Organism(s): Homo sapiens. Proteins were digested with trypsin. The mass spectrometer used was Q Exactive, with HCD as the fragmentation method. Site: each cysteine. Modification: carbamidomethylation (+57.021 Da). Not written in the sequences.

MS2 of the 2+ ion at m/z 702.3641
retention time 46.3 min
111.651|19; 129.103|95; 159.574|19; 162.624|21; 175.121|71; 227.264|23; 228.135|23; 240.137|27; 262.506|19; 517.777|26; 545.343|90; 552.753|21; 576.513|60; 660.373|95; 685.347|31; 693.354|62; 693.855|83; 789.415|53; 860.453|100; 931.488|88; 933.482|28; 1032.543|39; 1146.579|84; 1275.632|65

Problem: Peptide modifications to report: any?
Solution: Yes: deamidation on N8.

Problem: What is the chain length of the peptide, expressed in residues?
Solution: A total of 13 residues.

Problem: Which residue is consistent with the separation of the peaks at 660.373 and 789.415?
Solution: The gap comes to 129.042. The residue that fits is glutamate (E), residue mass 129.043.

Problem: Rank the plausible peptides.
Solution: KENTAAEN(+0.98)GLTVR (confidence 99%)

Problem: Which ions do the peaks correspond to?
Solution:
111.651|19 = ?; 129.103|95 = ?; 159.574|19 = ?; 162.624|21 = ?; 175.121|71 = y_1; 227.264|23 = ?; 228.135|23 = ?; 240.137|27 = b_2-H2O; 262.506|19 = ?; 517.777|26 = ?; 545.343|90 = y_5; 552.753|21 = ?; 576.513|60 = ?; 660.373|95 = y_6; 685.347|31 = ?; 693.354|62 = parent-H2O^2; 693.855|83 = parent-NH3^2; 789.415|53 = y_7; 860.453|100 = y_8; 931.488|88 = y_9; 933.482|28 = ?; 1032.543|39 = y_10; 1146.579|84 = y_11; 1275.632|65 = y_12

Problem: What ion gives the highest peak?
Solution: The ion y_8 gives the peak at m/z 860.453; it corresponds to the last 8 residues (AENGLTVR), charge 1+.

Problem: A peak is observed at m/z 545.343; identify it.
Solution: The ion at m/z 545.343 is y_5, corresponding to the last 5 residues (GLTVR), charge 1+.

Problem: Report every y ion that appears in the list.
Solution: y1, y5, y6, y7, y8, y9, y10, y11 and y12.